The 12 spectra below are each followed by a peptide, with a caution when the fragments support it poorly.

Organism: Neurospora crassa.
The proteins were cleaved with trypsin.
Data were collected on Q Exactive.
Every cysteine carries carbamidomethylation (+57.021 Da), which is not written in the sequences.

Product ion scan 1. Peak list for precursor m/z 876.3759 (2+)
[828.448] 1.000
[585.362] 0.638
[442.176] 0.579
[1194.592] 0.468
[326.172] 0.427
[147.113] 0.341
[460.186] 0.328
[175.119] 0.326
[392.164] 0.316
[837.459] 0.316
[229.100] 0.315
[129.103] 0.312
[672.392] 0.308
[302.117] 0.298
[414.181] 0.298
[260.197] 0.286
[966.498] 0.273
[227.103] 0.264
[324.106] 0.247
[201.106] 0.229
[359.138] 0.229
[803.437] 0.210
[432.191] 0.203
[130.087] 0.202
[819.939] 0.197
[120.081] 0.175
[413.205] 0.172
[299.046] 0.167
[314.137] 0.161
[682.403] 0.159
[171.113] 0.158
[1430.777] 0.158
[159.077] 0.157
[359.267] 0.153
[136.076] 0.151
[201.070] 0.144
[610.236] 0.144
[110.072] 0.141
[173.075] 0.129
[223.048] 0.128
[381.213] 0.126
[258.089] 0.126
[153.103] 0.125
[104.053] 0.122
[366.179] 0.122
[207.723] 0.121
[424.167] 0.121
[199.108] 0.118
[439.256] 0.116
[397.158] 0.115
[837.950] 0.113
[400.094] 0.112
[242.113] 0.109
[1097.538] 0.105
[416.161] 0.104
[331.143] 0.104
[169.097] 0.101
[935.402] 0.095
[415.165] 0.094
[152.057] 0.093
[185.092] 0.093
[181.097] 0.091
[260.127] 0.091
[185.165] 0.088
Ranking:
- S[Phospho]MTGTPMYMSPEVIK (0.95)
Theoretical neutral mass: 1750.7381 Da | Cleavages seen: 11 of 14 | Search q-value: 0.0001 | Protein match: MAP kinase kinase kinase (os-4, Q1K904) | Location: 1223-1237
Annotation: 104.053: imm(M), 129.103: y1-H2O, 130.087: y1-NH3, 136.076: imm(Y), 147.113: y1, 201.070: b2-H3PO4, 242.113: int(TGT-H2O), 260.127: int(TGT), 260.197: y2, 299.046: b2, 302.117: b3-H3PO4, 314.137: int(SPE), 326.172: int(PEV), 359.138: b4-H3PO4, 359.267: y3, 392.164: int(PMY), 400.094: b3, 413.205: int(SPEV), 439.256: int(PEVI), 460.186: b5-H3PO4, 585.362: y5, 610.236: int(PMYMS), 672.392: y6, 803.437: y7, 966.498: y8, 1097.538: y9, 1194.592: y10

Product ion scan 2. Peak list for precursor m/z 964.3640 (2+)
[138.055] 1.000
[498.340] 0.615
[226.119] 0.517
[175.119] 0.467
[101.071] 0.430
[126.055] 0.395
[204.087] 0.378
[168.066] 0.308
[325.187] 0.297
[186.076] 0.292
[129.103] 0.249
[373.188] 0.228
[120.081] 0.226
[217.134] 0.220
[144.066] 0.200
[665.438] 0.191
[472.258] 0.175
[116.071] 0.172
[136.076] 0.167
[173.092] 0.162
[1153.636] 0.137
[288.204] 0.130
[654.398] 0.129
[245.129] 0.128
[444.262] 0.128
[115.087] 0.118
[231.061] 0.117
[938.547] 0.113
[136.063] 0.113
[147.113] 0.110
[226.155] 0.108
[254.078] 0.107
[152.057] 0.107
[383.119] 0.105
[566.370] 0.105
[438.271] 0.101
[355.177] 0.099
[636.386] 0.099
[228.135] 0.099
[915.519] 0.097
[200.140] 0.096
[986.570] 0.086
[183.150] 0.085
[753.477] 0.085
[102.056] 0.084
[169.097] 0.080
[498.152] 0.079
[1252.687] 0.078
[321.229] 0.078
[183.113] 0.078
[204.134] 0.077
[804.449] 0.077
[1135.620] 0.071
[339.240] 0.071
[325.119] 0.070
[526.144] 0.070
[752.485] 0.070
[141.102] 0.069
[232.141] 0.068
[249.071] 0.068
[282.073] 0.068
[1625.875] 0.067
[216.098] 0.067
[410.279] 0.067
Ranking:
- KPLGGLVSYAS[Phospho]S[Phospho]DEDDD (0.85)
Theoretical neutral mass: 1926.7173 Da | Cleavages seen: 7 of 16 | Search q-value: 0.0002 | Protein match: FAM192A/Fyv6 N-terminal domain-containing protein (NCU07294, Q7S973) | Location: 371-387
Annotation: 102.056: imm(E), 136.076: imm(Y), 226.155: b2, 231.061: y2-H2O, 249.071: y2, 321.229: b3-H2O, 339.240: b3, 566.370: b6, 665.438: b7, 915.519: b9, 986.570: b10

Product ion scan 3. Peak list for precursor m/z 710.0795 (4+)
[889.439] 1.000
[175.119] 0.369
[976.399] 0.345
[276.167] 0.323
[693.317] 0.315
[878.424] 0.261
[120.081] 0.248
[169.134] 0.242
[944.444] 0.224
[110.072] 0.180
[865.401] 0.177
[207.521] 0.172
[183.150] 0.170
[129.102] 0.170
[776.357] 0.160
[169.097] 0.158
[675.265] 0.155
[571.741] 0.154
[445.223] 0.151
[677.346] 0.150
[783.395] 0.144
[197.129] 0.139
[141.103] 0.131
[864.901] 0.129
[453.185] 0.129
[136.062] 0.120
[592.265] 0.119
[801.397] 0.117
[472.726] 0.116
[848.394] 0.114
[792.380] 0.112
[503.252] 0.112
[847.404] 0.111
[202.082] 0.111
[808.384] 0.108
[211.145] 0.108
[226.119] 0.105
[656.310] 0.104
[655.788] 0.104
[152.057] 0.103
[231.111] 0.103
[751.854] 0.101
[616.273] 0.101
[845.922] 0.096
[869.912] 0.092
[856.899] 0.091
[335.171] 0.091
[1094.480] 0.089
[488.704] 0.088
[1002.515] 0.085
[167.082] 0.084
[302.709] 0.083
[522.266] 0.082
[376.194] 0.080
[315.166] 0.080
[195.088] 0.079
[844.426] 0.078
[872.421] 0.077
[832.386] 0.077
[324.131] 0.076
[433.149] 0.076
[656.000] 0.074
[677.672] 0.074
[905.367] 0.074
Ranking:
- RGSHATS[Phospho]GAAPS[Phospho]PAISNILPVTSESNR (0.35)
- RGS[Phospho]HATSGAAPS[Phospho]PAISNILPVTSESNR (0.30)
- RGSHAT[Phospho]SGAAPS[Phospho]PAISNILPVTSESNR (0.20)
Protein match: General negative regulator of transcription subunit 4 (NCU04073, Q7RZE6) | Location: 313-339
Annotation (best match): 110.072: imm(H), 175.119: y1, 315.166: int(ISN), 376.194: y3, 433.149: int(APS[Phospho]P), 445.223: y8 2+, 453.185: b9 2+, 488.704: b10 2+, 571.741: b12-H3PO4 2+, 592.265: y5, 655.788: b14-H3PO4 2+, 693.317: y6, 792.380: y7, 878.424: b10-H3PO4, 889.439: y8, 905.367: b9, 976.399: b10, 1002.515: y9

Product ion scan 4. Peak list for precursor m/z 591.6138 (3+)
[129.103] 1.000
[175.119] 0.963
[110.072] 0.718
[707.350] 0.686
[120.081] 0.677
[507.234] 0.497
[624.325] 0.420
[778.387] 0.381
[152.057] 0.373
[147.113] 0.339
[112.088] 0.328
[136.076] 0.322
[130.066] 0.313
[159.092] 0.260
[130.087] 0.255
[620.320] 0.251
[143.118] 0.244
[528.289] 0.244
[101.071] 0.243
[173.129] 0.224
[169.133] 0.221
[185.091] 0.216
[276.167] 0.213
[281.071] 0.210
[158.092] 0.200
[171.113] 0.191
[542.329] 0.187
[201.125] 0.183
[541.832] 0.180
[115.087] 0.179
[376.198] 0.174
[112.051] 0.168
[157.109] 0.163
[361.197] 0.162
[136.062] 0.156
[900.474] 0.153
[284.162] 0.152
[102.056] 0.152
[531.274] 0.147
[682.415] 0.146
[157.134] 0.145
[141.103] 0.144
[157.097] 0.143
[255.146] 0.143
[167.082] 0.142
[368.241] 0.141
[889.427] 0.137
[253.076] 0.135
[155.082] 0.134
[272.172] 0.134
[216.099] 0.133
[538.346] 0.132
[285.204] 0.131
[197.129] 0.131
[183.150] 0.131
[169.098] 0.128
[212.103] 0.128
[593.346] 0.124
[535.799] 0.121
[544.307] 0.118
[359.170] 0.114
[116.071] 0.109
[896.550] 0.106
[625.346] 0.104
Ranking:
- RKT[Phospho]WAGSQASLMNSR (0.80)
- RKTWAGS[Phospho]QASLMNSR (0.15)
Protein match: Uncharacterized protein (NCU08452, Q7SC58) | Location: 943-957
Annotation (best match): 101.071: imm(Q), 112.088: imm(R-NH3), 157.109: y1-H2O, 158.092: y1-NH3, 159.092: imm(W), 175.119: y1, 216.099: int(AGS), 285.204: b2, 359.170: y3-NH3, 368.241: b3-H3PO4, 376.198: y3, 507.234: y4, 620.320: y5, 707.350: y6, 778.387: y7, 889.427: y8-NH3

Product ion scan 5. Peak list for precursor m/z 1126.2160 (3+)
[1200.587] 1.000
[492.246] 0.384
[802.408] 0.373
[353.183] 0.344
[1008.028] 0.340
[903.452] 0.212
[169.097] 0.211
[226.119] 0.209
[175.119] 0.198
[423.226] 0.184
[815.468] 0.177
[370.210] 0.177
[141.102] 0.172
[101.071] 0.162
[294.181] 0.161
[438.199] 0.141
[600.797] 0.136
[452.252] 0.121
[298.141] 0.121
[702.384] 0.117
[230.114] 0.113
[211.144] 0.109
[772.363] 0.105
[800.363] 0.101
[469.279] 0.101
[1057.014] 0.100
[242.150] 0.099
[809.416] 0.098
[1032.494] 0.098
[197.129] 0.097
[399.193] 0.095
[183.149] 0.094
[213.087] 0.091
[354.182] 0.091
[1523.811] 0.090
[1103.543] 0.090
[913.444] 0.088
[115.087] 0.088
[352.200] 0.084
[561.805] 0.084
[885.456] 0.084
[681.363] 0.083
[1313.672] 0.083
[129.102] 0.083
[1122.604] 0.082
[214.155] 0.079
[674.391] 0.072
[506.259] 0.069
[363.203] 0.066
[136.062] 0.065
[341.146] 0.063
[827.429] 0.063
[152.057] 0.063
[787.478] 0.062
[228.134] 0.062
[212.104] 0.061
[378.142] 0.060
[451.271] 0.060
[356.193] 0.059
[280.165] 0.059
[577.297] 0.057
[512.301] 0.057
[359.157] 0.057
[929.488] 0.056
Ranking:
- QIQVQTEPDPQPPVES[Phospho]PIIPAETPQATTER (0.99)
Theoretical neutral mass: 3375.6235 Da | Cleavages seen: 16 of 29 | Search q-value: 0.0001 | Protein match: PhoD-like phosphatase domain-containing protein (NCU03220, V5IQP6) | Location: 513-542
Annotation: 101.071: a1, 141.102: int(PA-CO), 169.097: int(PA), 175.119: y1, 183.149: int(PI-CO), 197.129: int(PV), 211.144: int(PI), 212.104: int(QT-H2O), 213.087: int(PD), 214.155: a2, 226.119: int(PQ), 228.134: int(QV), 230.114: int(QT), 242.150: b2, 294.181: int(PPV), 298.141: int(PAE), 341.146: int(DPQ), 352.200: b3-H2O, 353.183: y6 2+, 356.193: int(QVQ), 359.157: int(QTE), 370.210: b3, 378.142: int(S[Phospho]PI), 423.226: int(PPVE), 438.199: int(PDPQ), 451.271: b4-H2O, 452.252: b4-NH3, 469.279: b4, 506.259: y4, 577.297: y5, 600.797: y11 2+, 681.363: b6-NH3, 802.408: y7, 809.416: b7-H2O, 827.429: b7, 885.456: y8-H2O, 903.452: y8, 1008.028: y19-H3PO4 2+, 1032.494: y9, 1057.014: y19 2+, 1103.543: y10, 1200.587: y11, 1313.672: y12, 1523.811: y14

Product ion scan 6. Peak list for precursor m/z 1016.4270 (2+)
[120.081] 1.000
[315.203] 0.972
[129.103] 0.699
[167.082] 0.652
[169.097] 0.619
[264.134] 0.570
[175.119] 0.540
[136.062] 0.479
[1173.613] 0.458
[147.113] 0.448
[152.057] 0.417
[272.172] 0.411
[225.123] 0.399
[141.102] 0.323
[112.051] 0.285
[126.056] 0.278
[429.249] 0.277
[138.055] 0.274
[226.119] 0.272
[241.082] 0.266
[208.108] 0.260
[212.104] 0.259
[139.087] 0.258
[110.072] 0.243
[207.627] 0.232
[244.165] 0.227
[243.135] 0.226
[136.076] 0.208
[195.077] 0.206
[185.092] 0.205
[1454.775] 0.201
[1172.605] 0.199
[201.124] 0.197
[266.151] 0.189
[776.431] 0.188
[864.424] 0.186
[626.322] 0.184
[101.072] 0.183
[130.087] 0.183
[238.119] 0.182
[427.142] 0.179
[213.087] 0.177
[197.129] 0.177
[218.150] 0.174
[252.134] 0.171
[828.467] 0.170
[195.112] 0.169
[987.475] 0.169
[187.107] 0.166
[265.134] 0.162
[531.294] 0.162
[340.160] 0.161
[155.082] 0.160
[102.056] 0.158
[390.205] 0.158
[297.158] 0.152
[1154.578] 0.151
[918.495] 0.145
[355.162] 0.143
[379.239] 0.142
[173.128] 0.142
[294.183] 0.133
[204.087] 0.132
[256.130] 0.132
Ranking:
- [Acetyl]-SLFGS[Phospho]S[Phospho]PPNDGSAALNPAK (0.98)
Theoretical neutral mass: 2030.8388 Da | Cleavages seen: 9 of 18 | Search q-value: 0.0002 | Protein match: Sorting nexin mvp1 (vsp-1, Q7SB97) | Location: 2-20
Annotation: 102.056: a1, 120.081: imm(F), 129.103: y1-H2O, 130.087: y1-NH3, 147.113: y1, 201.124: y2-NH3, 218.150: y2, 225.123: b2-H2O, 243.135: b2, 315.203: y3, 390.205: b3, 429.249: y4, 626.322: y13 2+, 828.467: y9, 1154.578: y12

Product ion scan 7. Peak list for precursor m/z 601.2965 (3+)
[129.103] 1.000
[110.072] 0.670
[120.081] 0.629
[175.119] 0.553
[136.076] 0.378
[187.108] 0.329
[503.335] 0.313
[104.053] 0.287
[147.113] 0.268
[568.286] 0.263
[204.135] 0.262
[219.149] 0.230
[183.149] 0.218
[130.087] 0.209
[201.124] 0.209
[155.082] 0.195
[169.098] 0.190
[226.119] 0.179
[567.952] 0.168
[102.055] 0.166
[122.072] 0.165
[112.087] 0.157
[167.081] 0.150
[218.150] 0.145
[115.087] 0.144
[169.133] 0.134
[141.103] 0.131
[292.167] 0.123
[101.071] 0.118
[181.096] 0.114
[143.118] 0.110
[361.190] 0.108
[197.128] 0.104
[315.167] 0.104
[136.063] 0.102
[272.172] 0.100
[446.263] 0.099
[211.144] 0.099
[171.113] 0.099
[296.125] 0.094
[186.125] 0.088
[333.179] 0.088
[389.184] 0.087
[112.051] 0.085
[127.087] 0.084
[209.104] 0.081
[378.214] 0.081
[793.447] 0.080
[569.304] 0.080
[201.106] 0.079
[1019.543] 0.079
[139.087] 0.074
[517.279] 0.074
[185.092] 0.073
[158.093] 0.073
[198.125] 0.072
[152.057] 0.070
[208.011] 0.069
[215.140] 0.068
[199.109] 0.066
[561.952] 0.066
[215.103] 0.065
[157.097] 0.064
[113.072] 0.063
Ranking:
- VPGAYKS[Phospho]PESFILEGK (0.70)
- VPGAY[Phospho]KSPESFILEGK (0.15)
Protein match: Nucleolar protein 12 (nop-12, Q7S2L7) | Location: 529-544
Annotation (best match): 102.055: imm(E), 120.081: imm(F), 129.103: y1-H2O, 130.087: y1-NH3, 136.076: imm(Y), 147.113: y1, 169.133: a2, 186.125: y2-H2O, 187.108: y2-NH3, 197.128: b2, 204.135: y2, 226.119: int(PGA), 315.167: y3-H2O, 333.179: y3, 389.184: int(PGAY), 446.263: y4, 517.279: int(PGAYK), 793.447: y7, 1019.543: y9

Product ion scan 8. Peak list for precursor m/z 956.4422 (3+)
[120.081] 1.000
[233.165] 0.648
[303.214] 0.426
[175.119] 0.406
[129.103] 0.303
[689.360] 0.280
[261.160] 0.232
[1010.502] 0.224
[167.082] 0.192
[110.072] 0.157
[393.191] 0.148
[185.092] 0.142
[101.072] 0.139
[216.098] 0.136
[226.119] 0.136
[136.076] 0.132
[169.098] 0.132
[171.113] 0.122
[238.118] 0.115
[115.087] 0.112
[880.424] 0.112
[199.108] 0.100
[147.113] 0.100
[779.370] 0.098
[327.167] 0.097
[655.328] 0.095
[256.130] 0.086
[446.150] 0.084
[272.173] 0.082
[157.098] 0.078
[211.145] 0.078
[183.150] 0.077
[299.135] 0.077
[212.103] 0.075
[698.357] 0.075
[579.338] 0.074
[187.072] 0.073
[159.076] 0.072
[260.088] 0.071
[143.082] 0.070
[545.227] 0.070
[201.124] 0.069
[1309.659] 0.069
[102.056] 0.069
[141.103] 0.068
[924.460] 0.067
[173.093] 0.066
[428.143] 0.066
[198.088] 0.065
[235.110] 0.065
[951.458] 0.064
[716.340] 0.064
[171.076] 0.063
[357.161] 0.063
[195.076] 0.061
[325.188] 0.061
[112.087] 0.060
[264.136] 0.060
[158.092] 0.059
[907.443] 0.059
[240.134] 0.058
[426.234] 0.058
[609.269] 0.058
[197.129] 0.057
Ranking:
- IFSGDADVVDLTASS[Phospho]PTTPSHPSSDKR (0.40)
- IFSGDADVVDLTAS[Phospho]SPTTPSHPSSDKR (0.10)
- IFS[Phospho]GDADVVDLTASSPTTPSHPSSDKR (0.05)
Annotation (best match): 110.072: imm(H), 112.087: imm(R-NH3), 120.081: imm(F), 157.098: int(PS-CO), 158.092: y1-NH3, 159.076: int(AS), 167.082: int(PS-H2O), 171.113: int(PT-CO), 173.093: int(TA), 175.119: y1, 185.092: int(PS), 187.072: int(DA), 199.108: int(PT), 233.165: a2, 235.110: int(FS), 260.088: int(SGD), 261.160: b2, 303.214: y2, 655.328: y12 2+, 689.360: y6, 1010.502: y9, 1309.659: y12

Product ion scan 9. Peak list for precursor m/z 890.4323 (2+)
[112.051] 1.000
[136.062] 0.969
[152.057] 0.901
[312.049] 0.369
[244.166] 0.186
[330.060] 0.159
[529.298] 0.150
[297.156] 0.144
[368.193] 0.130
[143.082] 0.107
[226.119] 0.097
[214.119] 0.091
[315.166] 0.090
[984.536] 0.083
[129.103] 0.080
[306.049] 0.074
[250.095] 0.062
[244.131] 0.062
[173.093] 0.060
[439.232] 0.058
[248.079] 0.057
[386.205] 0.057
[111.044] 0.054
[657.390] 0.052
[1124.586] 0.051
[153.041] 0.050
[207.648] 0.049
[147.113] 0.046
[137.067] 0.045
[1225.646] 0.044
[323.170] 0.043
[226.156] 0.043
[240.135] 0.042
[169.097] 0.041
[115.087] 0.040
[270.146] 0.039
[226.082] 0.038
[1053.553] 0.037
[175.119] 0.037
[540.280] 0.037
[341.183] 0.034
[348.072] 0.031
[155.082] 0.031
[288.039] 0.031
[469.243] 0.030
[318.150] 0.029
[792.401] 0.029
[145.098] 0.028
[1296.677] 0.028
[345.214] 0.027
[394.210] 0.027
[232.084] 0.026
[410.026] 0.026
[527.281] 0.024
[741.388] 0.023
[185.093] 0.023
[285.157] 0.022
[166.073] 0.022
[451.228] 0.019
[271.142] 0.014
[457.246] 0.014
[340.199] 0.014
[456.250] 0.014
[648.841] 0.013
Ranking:
- AAATAATAS[Phospho]PTEKPSTPK (0.95)
Theoretical neutral mass: 1778.8452 Da | Cleavages seen: 11 of 17 | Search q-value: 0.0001 | Protein match: CCHC-type domain-containing protein (NCU00483, Q7RWU4) | Location: 31-48
Annotation: 115.087: a2, 129.103: y1-H2O, 143.082: b2, 147.113: y1, 214.119: b3, 226.119: int(AAT-H2O), 226.156: y2-H2O, 244.131: int(AAT), 244.166: y2, 297.156: b4-H2O, 315.166: b4, 345.214: y3, 368.193: b5-H2O, 386.205: b5, 439.232: b6-H2O, 457.246: b6, 527.281: y10-H3PO4 2+, 529.298: y5, 540.280: b7-H2O, 648.841: y13-H3PO4 2+, 657.390: y6, 984.536: y9, 1053.553: y10-H3PO4, 1124.586: y11-H3PO4, 1225.646: y12-H3PO4, 1296.677: y13-H3PO4

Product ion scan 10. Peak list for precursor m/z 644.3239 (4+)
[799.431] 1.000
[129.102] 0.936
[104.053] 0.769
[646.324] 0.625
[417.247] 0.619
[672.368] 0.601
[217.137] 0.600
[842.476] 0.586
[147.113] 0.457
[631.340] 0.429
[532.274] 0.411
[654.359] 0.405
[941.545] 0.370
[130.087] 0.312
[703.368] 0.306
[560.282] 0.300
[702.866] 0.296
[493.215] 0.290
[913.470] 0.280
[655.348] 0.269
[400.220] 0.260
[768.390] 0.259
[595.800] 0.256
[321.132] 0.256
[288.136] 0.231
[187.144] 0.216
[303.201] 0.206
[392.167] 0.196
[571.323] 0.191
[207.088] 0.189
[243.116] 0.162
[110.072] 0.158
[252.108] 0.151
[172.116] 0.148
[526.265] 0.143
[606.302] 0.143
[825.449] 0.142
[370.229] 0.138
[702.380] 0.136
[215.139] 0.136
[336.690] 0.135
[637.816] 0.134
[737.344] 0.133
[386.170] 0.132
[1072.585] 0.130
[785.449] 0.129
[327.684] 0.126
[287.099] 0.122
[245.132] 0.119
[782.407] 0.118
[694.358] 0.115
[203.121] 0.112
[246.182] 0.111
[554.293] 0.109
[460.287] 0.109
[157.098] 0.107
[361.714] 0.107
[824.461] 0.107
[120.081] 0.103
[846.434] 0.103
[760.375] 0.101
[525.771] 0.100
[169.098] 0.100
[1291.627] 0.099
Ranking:
- KLNSQTIGVMITAS[Phospho]HNPAVDNGVK (0.98)
Theoretical neutral mass: 2573.2673 Da | Cleavages seen: 16 of 23 | Protein match: Phosphoacetylglucosamine mutase (NCU07458, Q7SD48) | Location: 57-80
Annotation: 104.053: imm(M), 110.072: imm(H), 129.102: y1-H2O, 130.087: y1-NH3, 147.113: y1, 157.098: int(GV), 169.098: int(PA), 187.144: int(TI-CO), 215.139: int(TI), 217.137: int(MI-CO), 245.132: int(MI), 246.182: y2, 252.108: int(HN), 287.099: int(DNG), 288.136: int(GVM), 303.201: y3, 327.684: b6-H2O 2+, 336.690: b6 2+, 386.170: int(VDNG), 400.220: y8 2+, 417.247: y4, 525.771: y10 2+, 532.274: y5, 554.293: b5-NH3, 560.282: y11-H3PO4 2+, 571.323: b5, 595.800: y12-H3PO4 2+, 631.340: y6, 646.324: y13-H3PO4 2+, 654.359: b6-H2O, 655.348: b6-NH3, 672.368: b6, 702.380: y7, 702.866: y14-H3PO4 2+, 703.368: y14-H3PO4 2+ 13C, 768.390: y15-H3PO4 2+, 782.407: y8-NH3, 785.449: b7, 799.431: y8, 824.461: b8-H2O, 825.449: b8-NH3, 842.476: b8, 846.434: y17-H3PO4 2+, 913.470: y9, 941.545: b9, 1072.585: b10

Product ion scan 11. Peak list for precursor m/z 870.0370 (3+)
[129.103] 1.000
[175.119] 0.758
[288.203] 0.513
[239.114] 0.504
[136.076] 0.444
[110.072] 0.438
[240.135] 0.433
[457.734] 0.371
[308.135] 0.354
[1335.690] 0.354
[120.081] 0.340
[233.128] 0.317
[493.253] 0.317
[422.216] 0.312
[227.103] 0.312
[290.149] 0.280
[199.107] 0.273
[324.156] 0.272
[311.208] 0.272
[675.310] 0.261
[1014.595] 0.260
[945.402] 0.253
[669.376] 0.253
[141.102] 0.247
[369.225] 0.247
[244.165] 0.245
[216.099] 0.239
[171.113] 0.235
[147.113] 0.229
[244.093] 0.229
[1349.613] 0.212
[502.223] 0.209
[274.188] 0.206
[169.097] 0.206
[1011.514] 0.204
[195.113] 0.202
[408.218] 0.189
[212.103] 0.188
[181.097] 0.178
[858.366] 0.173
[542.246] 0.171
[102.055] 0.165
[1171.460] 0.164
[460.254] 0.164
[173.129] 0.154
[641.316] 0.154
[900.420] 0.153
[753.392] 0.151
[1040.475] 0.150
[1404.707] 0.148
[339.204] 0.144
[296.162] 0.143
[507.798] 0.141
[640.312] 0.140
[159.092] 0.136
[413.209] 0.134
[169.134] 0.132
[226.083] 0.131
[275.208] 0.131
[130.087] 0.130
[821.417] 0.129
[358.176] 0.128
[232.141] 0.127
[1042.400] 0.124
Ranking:
- AAS[Phospho]PRPGSHAAYGSSWSGNNAPDDR (0.80)
- AASPRPGS[Phospho]HAAYGSSWSGNNAPDDR (0.05)
Protein match: SH3 domain-containing protein (NCU10905, A7UWG5) | Location: 861-885
Annotation (best match): 110.072: imm(H), 136.076: imm(Y), 159.092: imm(W), 175.119: y1, 212.103: b3-H3PO4, 233.128: b5-H3PO4 2+, 290.149: y2, 422.216: b9-H3PO4 2+, 457.734: b10-H3PO4 2+, 493.253: b11-H3PO4 2+, 502.223: y4, 542.246: b11 2+, 858.366: y8, 945.402: y9

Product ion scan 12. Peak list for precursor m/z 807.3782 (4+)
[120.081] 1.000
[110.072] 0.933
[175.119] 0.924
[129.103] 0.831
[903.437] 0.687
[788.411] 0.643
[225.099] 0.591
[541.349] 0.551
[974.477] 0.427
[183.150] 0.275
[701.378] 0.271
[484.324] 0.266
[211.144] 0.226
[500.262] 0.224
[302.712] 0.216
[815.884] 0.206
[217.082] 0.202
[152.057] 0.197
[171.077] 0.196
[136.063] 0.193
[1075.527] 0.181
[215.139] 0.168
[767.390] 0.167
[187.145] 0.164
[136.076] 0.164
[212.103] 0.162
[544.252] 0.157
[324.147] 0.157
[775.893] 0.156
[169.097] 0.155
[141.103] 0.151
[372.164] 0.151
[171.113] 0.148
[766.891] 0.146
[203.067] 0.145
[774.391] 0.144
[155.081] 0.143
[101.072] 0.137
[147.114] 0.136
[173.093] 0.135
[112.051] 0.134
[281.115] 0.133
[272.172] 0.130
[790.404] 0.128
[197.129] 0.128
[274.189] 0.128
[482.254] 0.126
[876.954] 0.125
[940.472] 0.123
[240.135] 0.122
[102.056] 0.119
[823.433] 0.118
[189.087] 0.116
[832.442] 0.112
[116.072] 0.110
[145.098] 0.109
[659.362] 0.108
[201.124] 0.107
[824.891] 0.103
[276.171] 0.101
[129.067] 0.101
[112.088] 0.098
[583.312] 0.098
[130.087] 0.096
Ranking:
- HSFKPPARPTS[Phospho]GFGTITDSSTADSCGPLVR (0.55)
- HSFKPPARPT[Phospho]SGFGTITDSSTADSCGPLVR (0.30)
- HSFKPPARPTSGFGT[Phospho]ITDSSTADSCGPLVR (0.10)
Protein match: Sec7 domain-containing protein (NCU02347, Q7S408) | Location: 960-989
Annotation (best match): 110.072: imm(H), 112.088: imm(R-NH3), 120.081: imm(F), 141.103: int(PA-CO), 145.098: int(TA-CO), 155.081: int(GP), 169.097: int(PA), 171.077: int(ST-H2O), 173.093: int(TA), 175.119: y1, 183.150: int(PL-CO), 187.145: int(TI-CO), 189.087: int(ST), 197.129: int(TI-H2O), 203.067: int(DS), 211.144: int(PL), 215.139: int(TI), 217.082: int(TD), 225.099: b2, 274.189: y2, 276.171: int(FK), 372.164: b3, 482.254: b4-H2O, 484.324: y4, 500.262: b4, 541.349: y5, 701.378: y6, 775.893: b15-H3PO4 2+, 788.411: y7, 815.884: b15-H2O 2+, 824.891: b15 2+, 832.442: b16-H3PO4 2+, 903.437: y8, 940.472: b18-H3PO4 2+, 974.477: y9, 1075.527: y10